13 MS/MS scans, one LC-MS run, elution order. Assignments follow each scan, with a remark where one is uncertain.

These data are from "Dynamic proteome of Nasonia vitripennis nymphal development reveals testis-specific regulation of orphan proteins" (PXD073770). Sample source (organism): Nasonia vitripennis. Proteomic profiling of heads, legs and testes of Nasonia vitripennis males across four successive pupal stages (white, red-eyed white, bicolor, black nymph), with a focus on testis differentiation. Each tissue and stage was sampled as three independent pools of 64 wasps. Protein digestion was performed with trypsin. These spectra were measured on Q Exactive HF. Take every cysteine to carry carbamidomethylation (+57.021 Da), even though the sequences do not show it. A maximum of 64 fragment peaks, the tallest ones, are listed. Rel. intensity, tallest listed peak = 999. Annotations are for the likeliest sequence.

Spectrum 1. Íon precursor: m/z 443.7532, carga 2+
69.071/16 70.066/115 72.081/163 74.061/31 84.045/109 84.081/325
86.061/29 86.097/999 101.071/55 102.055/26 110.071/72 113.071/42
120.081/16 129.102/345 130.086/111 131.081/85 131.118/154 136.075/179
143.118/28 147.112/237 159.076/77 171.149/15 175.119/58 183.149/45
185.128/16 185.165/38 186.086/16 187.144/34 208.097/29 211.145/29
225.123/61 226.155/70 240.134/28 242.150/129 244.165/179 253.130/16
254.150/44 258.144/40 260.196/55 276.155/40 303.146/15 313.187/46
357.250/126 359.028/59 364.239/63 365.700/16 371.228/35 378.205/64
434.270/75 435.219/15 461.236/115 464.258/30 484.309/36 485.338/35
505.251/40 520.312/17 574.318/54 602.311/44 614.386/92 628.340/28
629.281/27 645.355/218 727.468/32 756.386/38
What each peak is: 147.11 y(1) | 276.16 y(2) | 461.24 y(4) | 574.32 y(5) | 645.36 y(6) | 242.15 b(2) | 313.19 b(3) | 129.10 y(1)-H2O | 130.09 y(1)-NH3 | 258.14 y(2)-H2O | 756.39 y(7)-NH3 | 378.21 y(7)-H2O 2+ | 225.12 b(2)-NH3 | 84.05 imm. E-H2O | 84.08 imm. K-NH3 | 86.10 imm. L/I | 101.07 imm. Q | 102.06 imm. E
First choice: IQAIGQEK
Confidence in the match: very strong, 99%
Modifications: none; Mass error: -0.2 ppm; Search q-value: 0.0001; Protein match: Prefoldin subunit 5 (100116199, A0A7M7LK25)

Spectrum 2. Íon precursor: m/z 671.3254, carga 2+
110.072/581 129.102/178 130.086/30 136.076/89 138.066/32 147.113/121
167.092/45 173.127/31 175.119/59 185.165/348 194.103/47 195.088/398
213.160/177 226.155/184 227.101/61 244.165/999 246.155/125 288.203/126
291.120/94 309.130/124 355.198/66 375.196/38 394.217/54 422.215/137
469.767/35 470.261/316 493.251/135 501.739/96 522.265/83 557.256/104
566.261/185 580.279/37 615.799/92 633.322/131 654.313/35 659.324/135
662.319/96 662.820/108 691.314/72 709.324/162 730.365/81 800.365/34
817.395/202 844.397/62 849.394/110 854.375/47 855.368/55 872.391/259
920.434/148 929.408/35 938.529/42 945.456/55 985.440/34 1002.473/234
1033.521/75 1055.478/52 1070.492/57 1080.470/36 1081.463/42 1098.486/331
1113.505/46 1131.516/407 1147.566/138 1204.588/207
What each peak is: 147.11 y(1) | 244.17 y(2) | 470.26 y(4) | 633.32 y(5) | 849.39 y(7) | 920.43 y(8) | 1033.52 y(9) | 1147.57 y(10) | 1204.59 y(11) | 195.09 b(2) | 309.13 b(3) | 422.22 b(4) | 493.25 b(5) | 580.28 b(6) | 709.32 b(7) | 872.39 b(8) | 1098.49 b(10) | 129.10 y(1)-H2O | 130.09 y(1)-NH3 | 226.16 y(2)-H2O | 355.20 y(3)-H2O | 291.12 b(3)-H2O | 691.31 b(7)-H2O | 854.38 b(8)-H2O | 855.37 b(8)-NH3 | 1080.47 b(10)-H2O | 1081.46 b(10)-NH3 | 167.09 a(2) | 394.22 a(4) | 844.40 a(8) | 1070.49 a(10) | 662.32 p-H2O 2+ | 662.82 p-NH3 2+ | 227.10 internal PE | 110.07 imm. H | 136.08 imm. Y
First choice: HGNLASEYPEPK
Confidence in the match: very strong, 99%
Modifications: none; Mass error: +0.1 ppm; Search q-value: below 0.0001

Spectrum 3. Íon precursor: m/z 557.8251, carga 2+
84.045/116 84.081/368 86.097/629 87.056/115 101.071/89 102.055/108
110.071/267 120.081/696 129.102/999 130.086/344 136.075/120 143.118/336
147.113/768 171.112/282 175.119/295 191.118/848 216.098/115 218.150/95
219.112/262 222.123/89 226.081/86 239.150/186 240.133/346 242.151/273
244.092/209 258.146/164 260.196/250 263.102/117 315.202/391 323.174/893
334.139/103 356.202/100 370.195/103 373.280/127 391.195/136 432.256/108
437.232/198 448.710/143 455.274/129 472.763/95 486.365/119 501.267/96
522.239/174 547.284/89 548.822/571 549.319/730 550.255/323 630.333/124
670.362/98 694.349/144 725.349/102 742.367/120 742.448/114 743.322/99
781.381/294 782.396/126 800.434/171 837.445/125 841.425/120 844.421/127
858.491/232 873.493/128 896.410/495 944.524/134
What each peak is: 147.11 y(1) | 260.20 y(2) | 373.28 y(3) | 486.37 y(4) | 858.49 y(7) | 742.37 b(6) | 129.10 y(1)-H2O | 130.09 y(1)-NH3 | 239.15 b(2)-H2O | 240.13 b(2)-NH3 | 725.35 b(6)-NH3 | 837.45 b(7)-H2O | 101.07 a(1) | 548.82 p-H2O 2+ | 84.05 imm. E-H2O | 84.08 imm. K-NH3 | 86.10 imm. L/I | 102.06 imm. E | 549.32 p-H2O 2+ iso1
First choice: QKEQDILLK
Confidence in the match: very strong, 99%
Modifications: none; Mass error: -3.3 ppm; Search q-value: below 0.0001
Probable second peptide in the scan: AFDSFDREK (2+, m/z 557.76): 219.11 b(2) | 334.14 b(3) | 432.26 y(3) | 547.28 y(4) | 694.35 y(5) | 781.38 y(6) | 896.41 y(7)

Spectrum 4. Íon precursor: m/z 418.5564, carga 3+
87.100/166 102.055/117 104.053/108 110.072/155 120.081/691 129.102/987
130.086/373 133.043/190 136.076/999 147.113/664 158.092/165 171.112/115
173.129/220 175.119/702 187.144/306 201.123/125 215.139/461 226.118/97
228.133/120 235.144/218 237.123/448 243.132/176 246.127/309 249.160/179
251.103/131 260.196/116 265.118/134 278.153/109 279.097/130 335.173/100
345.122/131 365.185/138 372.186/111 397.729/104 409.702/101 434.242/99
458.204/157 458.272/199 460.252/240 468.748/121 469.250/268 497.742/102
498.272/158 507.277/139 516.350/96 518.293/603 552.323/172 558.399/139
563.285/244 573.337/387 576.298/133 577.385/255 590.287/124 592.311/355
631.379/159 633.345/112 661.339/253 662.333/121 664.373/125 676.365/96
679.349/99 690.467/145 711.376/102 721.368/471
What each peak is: 147.11 y(1) | 518.29 y(5) | 631.38 y(6) | 129.10 y(1)-H2O | 130.09 y(1)-NH3 | 345.12 b(3)-H2O | 458.20 b(4)-H2O | 133.04 a(1) | 102.06 imm. E | 120.08 imm. F
First choice: CTTIFIGGKEK
Confidence in the match: strong, 90%
Modifications: only the fixed ones; Mass error: -0.9 ppm; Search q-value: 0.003

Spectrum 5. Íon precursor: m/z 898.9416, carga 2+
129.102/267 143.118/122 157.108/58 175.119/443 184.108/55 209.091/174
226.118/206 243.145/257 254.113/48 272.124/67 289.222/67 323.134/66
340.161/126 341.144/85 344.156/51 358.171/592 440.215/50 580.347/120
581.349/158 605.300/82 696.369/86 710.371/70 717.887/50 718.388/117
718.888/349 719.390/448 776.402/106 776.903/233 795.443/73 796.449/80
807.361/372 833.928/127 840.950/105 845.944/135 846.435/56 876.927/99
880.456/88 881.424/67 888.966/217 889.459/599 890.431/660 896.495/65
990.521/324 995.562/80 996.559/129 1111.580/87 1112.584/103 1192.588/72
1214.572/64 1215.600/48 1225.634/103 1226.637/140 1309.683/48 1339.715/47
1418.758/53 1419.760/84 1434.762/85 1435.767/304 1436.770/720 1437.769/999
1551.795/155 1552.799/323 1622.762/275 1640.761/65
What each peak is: 175.12 y(1) | 990.52 y(9) | 1192.59 y(11) | 1640.76 y(15) | 605.30 b(5) | 807.36 b(7) | 1622.76 b(15) | 157.11 y(1)-H2O | 344.16 y(3)-NH3 | 890.43 p-NH3 2+
First choice: RYVGESDSQITTVADR
Confidence in the match: strong, 90%
Modifications: none; Mass error: -0.8 ppm; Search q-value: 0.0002

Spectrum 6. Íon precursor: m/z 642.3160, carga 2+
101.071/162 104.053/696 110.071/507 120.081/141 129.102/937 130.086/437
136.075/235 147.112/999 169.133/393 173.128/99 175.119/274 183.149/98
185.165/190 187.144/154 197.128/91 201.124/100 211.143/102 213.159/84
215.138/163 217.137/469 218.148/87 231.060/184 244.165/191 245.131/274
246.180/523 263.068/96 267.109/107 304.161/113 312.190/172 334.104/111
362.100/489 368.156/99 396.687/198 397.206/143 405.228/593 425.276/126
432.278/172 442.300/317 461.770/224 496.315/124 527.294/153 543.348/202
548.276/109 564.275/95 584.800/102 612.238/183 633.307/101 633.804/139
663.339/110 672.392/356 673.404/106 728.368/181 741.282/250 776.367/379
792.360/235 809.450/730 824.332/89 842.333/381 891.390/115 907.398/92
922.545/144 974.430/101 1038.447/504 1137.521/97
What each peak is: 147.11 y(1) | 246.18 y(2) | 442.30 y(4) | 543.35 y(5) | 672.39 y(6) | 809.45 y(7) | 405.23 y(7) 2+ | 461.77 y(8) 2+ | 527.29 y(9) 2+ | 584.80 y(10) 2+ | 231.06 b(2) | 362.10 b(3) | 612.24 b(5) | 741.28 b(6) | 842.33 b(7) | 1038.45 b(9) | 1137.52 b(10) | 129.10 y(1)-H2O | 130.09 y(1)-NH3 | 425.28 y(4)-NH3 | 334.10 a(3) | 633.31 p-H2O 2+ | 633.80 p-NH3 2+ | 169.13 internal PV-CO | 197.13 internal PV | 217.14 internal MI-CO | 245.13 internal MI | 267.11 internal HE | 368.16 internal HET | 104.05 imm. M | 110.07 imm. H
First choice: DDMIHETPVVK
Confidence in the match: very strong, 99%
Modifications: none; Mass error: -4.1 ppm; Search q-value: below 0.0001; Protein match: Cytochrome b-c1 complex subunit 7 (100113761, A0A7M7QTR4)

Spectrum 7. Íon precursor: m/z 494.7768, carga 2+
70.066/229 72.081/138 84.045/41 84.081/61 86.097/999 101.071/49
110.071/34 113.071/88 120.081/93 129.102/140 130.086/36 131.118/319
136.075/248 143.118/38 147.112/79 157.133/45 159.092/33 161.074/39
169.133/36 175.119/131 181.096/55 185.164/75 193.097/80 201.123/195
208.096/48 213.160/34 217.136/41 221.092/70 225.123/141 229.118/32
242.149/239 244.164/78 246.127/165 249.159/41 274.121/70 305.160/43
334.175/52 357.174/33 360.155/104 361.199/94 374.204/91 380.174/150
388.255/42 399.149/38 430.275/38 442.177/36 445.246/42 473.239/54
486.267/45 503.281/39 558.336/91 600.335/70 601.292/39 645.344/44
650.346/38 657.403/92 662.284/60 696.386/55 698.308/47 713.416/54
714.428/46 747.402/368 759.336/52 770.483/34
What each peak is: 147.11 y(1) | 388.26 y(3) | 503.28 y(4) | 650.35 y(5) | 747.40 y(6) | 374.20 y(6) 2+ | 242.15 b(2) | 486.27 b(4) | 601.29 b(5) | 129.10 y(1)-H2O | 130.09 y(1)-NH3 | 225.12 b(2)-NH3 | 357.17 internal DLQ | 360.16 internal PFD | 473.24 internal PFDL | 70.07 imm. P | 84.05 imm. Q-NH3 | 84.08 imm. K-NH3 | 86.10 imm. L/I | 101.07 imm. Q | 120.08 imm. F
First choice: LQPFDLQK
Confidence in the match: very strong, 99%
Modifications: none; Mass error: +0.1 ppm; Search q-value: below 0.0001

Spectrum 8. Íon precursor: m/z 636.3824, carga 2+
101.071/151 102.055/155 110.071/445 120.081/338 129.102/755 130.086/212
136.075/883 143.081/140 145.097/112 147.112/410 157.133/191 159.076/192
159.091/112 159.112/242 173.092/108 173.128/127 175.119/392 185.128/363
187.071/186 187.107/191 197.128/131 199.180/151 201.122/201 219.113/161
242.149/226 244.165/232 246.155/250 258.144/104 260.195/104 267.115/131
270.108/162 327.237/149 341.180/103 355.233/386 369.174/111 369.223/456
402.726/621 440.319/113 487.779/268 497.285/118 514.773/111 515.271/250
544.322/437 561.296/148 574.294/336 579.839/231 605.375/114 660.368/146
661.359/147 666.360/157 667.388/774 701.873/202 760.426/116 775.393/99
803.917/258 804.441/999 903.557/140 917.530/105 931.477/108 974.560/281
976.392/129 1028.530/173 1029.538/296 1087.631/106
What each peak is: 175.12 y(1) | 369.22 y(3) | 497.29 y(4) | 667.39 y(6) | 804.44 y(7) | 402.73 y(7) 2+ | 917.53 y(8) | 487.78 y(9) 2+ | 1087.63 y(10) | 544.32 y(10) 2+ | 579.84 y(11) 2+ | 185.13 b(2) | 355.23 b(4) | 605.38 b(6) | 157.13 a(2) | 327.24 a(4) | 242.15 internal LQ | 101.07 imm. Q | 110.07 imm. H
First choice: IALGIHGLQPPR
Confidence in the match: very strong, 99%
Modifications: none; Mass error: -0.6 ppm; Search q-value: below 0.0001

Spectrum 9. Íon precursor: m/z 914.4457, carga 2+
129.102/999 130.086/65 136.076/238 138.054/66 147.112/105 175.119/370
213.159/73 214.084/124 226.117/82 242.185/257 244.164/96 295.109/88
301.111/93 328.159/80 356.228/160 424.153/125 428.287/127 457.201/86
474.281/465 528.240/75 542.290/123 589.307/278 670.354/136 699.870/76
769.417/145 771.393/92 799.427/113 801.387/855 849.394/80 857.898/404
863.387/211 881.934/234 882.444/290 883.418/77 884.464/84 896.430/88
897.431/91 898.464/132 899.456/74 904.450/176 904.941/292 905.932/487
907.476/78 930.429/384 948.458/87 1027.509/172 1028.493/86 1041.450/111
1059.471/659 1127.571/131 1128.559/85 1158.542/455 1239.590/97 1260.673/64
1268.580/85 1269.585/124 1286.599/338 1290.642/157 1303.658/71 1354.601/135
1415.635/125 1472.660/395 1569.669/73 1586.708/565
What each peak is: 175.12 y(1) | 474.28 y(3) | 589.31 y(4) | 801.39 y(6) | 930.43 y(7) | 1059.47 y(8) | 1158.54 y(9) | 1286.60 y(10) | 1415.64 y(11) | 1472.66 y(12) | 1586.71 y(13) | 857.90 y(14) 2+ | 242.19 b(2) | 356.23 b(3) | 542.29 b(5) | 670.35 b(6) | 769.42 b(7) | 898.46 b(8) | 1027.51 b(9) | 1239.59 b(11) | 1354.60 b(12) | 457.20 y(7)-NH3 2+ | 1041.45 y(8)-H2O | 1268.58 y(10)-H2O | 1269.59 y(10)-NH3 | 1569.67 y(13)-NH3 | 849.39 y(14)-NH3 2+ | 905.93 p-NH3 2+ | 301.11 internal NGE
First choice: IKNGEQVEEPDDWLR
Confidence in the match: very strong, 99%
Modifications: none; Mass error: -1.7 ppm; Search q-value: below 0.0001; Protein match: Alpha-1,4 glucan phosphorylase (100117812, A0A7M7H8P1)

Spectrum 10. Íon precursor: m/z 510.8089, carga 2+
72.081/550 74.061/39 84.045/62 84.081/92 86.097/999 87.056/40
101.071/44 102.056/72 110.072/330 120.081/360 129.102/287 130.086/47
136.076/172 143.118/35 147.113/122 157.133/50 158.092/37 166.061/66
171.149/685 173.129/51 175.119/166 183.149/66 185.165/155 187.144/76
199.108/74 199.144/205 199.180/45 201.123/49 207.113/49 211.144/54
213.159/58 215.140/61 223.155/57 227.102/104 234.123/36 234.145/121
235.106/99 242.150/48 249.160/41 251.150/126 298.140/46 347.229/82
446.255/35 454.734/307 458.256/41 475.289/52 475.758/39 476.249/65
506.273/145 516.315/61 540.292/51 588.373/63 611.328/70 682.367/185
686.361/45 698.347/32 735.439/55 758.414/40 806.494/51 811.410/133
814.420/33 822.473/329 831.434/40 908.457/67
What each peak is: 147.11 y(1) | 234.15 y(2) | 347.23 y(3) | 475.29 y(4) | 588.37 y(5) | 735.44 y(6) | 822.47 y(7) | 199.14 b(2) | 129.10 y(1)-H2O | 130.09 y(1)-NH3 | 458.26 y(4)-NH3 | 171.15 a(2) | 173.13 internal LS-CO | 201.12 internal LS | 207.11 internal SF-CO | 235.11 internal SF | 242.15 internal IQ | 476.25 internal SFIQ | 72.08 imm. V | 84.05 imm. Q-NH3 | 84.08 imm. K-NH3 | 86.10 imm. L/I | 101.07 imm. Q | 120.08 imm. F
First choice: VVSFIQLSK
Confidence in the match: very strong, 99%
Modifications: none; Mass error: +1.7 ppm; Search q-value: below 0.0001
Probable second peptide in the scan: IPEAAFFAR (2+, m/z 511.28): 175.12 y(1) | 211.14 b(2) | 540.29 y(4) | 611.33 y(5) | 682.37 y(6) | 811.41 y(7) | 908.46 y(8)

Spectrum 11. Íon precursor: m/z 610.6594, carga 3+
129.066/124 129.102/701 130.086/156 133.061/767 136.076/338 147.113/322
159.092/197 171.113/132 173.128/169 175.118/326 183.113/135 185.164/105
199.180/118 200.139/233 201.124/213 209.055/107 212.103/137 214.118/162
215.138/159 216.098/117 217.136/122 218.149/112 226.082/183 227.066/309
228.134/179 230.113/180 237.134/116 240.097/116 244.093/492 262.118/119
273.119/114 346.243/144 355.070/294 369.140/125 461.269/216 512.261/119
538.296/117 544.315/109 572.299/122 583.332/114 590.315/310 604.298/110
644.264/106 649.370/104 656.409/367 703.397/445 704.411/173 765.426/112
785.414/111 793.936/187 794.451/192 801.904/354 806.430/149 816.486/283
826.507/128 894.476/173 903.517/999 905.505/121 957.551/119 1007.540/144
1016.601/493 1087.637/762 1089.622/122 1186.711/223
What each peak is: 147.11 y(1) | 346.24 y(3) | 461.27 y(4) | 590.32 y(5) | 703.40 y(6) | 816.49 y(7) | 903.52 y(8) | 1016.60 y(9) | 1087.64 y(10) | 544.32 y(10) 2+ | 1186.71 y(11) | 765.43 y(14) 2+ | 793.94 y(15) 2+ | 244.09 b(2) | 644.26 b(6) | 129.10 y(1)-H2O | 130.09 y(1)-NH3 | 572.30 y(5)-H2O | 649.37 y(12)-NH3 2+ | 226.08 b(2)-H2O | 227.07 b(2)-NH3 | 216.10 a(2) | 273.12 a(3) | 171.11 internal VA | 173.13 internal IS-CO | 183.11 internal IS-H2O | 200.14 internal AK | 201.12 internal IS | 212.10 internal TQ-H2O | 228.13 internal QV | 230.11 internal TQ
First choice: DQGNTQVAISLLEDAKK
Confidence in the match: very strong, 98%
Modifications: none; Mass error: +1.8 ppm; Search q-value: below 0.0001

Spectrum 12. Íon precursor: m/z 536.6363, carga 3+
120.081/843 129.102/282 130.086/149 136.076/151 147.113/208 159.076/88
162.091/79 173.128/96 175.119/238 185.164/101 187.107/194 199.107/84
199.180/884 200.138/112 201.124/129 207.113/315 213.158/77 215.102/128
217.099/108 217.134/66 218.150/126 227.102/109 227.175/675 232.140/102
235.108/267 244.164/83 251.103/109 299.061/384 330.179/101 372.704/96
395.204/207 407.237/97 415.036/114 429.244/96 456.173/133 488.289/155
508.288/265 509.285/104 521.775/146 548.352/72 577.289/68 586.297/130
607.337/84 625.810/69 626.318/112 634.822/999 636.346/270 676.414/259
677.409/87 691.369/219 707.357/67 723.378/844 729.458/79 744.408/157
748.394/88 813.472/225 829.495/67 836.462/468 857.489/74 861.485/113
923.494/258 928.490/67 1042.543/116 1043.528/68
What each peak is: 175.12 y(1) | 548.35 y(4) | 676.41 y(6) | 813.47 y(7) | 407.24 y(7) 2+ | 1042.54 y(9) | 521.78 y(9) 2+ | 586.30 y(10) 2+ | 634.82 y(11) 2+ | 691.37 y(12) 2+ | 227.18 b(2) | 577.29 y(10)-H2O 2+ | 625.81 y(11)-H2O 2+ | 199.18 a(2) | 199.11 internal PE-CO | 227.10 internal PE | 456.17 internal PEND | 120.08 imm. F
First choice: LLLPENDHGAFLIR
Confidence in the match: very strong, 99%
Modifications: none; Mass error: +2.5 ppm; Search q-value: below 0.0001; Protein match: Tyrosine-protein kinase (100122717, A0A7M7GDP3)

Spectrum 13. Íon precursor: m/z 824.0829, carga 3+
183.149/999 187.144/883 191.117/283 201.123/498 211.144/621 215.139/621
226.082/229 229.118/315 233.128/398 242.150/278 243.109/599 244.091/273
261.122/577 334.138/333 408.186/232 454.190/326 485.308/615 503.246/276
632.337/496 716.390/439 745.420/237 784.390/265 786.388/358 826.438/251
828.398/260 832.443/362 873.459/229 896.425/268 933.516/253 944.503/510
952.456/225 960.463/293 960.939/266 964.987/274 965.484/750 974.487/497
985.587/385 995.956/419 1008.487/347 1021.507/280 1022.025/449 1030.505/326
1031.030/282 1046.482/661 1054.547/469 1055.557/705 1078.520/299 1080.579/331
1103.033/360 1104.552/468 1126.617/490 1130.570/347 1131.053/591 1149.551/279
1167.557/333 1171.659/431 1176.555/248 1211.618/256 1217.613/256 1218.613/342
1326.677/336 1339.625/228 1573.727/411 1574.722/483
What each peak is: 1176.56 y(9) | 1339.63 y(10) | 1573.73 y(12) | 786.39 y(19) 3+ | 211.14 b(2) | 183.15 a(2) | 1574.72 y(12) iso1
First choice: LPPLYEIAPHYFYNSELFEK
Confidence in the match: weak, 60%
Runners-up: none of these [weak, 40%]